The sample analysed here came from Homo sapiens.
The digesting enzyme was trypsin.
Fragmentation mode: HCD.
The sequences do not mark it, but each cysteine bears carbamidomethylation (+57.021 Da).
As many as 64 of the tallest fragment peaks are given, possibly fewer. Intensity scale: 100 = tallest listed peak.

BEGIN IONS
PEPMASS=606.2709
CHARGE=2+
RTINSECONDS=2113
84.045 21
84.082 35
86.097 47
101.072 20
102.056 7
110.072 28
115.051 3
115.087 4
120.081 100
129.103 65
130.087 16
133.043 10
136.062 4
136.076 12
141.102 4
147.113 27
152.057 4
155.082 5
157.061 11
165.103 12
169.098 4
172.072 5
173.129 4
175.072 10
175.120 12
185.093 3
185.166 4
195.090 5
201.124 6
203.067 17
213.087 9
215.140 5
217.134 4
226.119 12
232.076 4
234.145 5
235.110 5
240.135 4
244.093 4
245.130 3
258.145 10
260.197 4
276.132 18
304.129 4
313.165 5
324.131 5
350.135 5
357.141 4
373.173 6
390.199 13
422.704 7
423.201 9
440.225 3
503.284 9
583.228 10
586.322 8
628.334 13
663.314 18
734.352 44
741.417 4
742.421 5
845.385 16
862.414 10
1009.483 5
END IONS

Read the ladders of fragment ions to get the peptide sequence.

A precursor at m/z 606.2709 with charge 2+ means a neutral mass of 1210.527 Da.

y ladder, read from the C-terminal end, beginning with water plus a proton (19.018):
y1 147.113: +128.095 = K
y3 390.199: +243.086 = a gap, perhaps D + Q, or E + N, or G + W
y4 503.284: +113.085 = L/I
y5 663.314: +160.030 = C(+57.02)
y6 734.352: +71.038 = A
y7 862.414: +128.062 = Q
y8 1009.483: +147.069 = F
From: last y ion; to: whole peptide (MH+); difference: 202.05 = a gap, perhaps D + S

b ladder, starting at 1.007 for a proton, read from the N-terminus:
b2 203.067: +202.060 = a gap, perhaps A + M, or D + S
b3 350.135: +147.068 = F

That gives [202.060 Da]FQACL[243.086 Da]K; these steps do not settle the rest. Read L as L or I.

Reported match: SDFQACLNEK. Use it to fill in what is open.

SD accounts for the 202.060 gap (calc. 202.059).
NE accounts for the 243.086 gap (calc. 243.086).
Total: 1210.529 Da calculated, 1210.527 Da from the precursor.

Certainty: secure, 99%
Fragment assignments:
| m/z | ion |
|---|---|
| 84.045 | imm(E-H2O) |
| 84.082 | imm(K-NH3) |
| 86.097 | imm(L/I) |
| 101.072 | imm(Q) |
| 102.056 | imm(E) |
| 120.081 | imm(F) |
| 129.103 | y_1-H2O |
| 130.087 | y_1-NH3 |
| 133.043 | imm(C(cam)) |
| 147.113 | y_1 |
| 175.072 | a_2 |
| 203.067 | b_2 |
| 232.076 | int AC |
| 244.093 | int NE |
| 258.145 | y_2-H2O |
| 276.132 | int FQ |
| 350.135 | b_3 |
| 373.173 | y_3-NH3 |
| 390.199 | y_3 |
| 422.704 | y_7-H2O^2 |
| 423.201 | y_7-NH3^2 |
| 503.284 | y_4 |
| 663.314 | y_5 |
| 734.352 | y_6 |
| 845.385 | y_7-NH3 |
| 862.414 | y_7 |
| 1009.483 | y_8 |